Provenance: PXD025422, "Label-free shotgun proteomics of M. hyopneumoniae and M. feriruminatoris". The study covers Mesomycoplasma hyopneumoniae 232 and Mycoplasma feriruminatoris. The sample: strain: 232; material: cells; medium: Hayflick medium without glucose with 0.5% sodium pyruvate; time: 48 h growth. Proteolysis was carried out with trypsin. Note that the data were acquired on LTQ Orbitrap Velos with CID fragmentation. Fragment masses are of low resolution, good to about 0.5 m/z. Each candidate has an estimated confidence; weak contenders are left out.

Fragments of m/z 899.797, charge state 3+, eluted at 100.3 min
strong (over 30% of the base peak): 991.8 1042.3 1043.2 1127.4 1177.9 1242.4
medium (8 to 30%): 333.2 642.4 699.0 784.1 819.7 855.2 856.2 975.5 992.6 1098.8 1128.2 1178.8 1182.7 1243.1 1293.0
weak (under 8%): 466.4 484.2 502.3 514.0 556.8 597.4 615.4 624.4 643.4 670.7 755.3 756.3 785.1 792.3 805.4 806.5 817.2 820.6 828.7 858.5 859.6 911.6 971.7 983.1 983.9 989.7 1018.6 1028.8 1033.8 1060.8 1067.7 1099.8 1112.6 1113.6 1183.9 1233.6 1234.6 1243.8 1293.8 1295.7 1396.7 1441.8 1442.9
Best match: ITETGITC(cam)LAAGIGNIHGIYPPDWK - 0.50 / LTETGITC(cam)LAAGIGNIHGIYPPDWK - 0.50
The sequence fits with Ile and with Leu.
Neutral mass: 2696.369 Da
Marked peaks (top candidate):
333.2 → y2
484.2 → b5-H2O
502.3 → b5
556.8 → y9²⁺
597.4 → b6-H2O
615.4 → b6
624.4 → y5-H2O
642.4 → y5
643.4 → y5 isotope
699.0 → y12²⁺
784.1 → y14²⁺
805.4 → y6
806.5 → y6 isotope
819.7 → y15²⁺
855.2 → y16²⁺
858.5 → b8-H2O
911.6 → y17²⁺
975.5 → y8
989.7 → b9
991.8 → y18²⁺
1028.8 → b20²⁺
1042.3 → y19²⁺
1060.8 → b10
1098.8 → y20²⁺
1112.6 → y9
1113.6 → b11-H2O
1127.4 → y21²⁺
1177.9 → y22²⁺
1242.4 → y23²⁺
1293.0 → y24²⁺
1396.7 → y12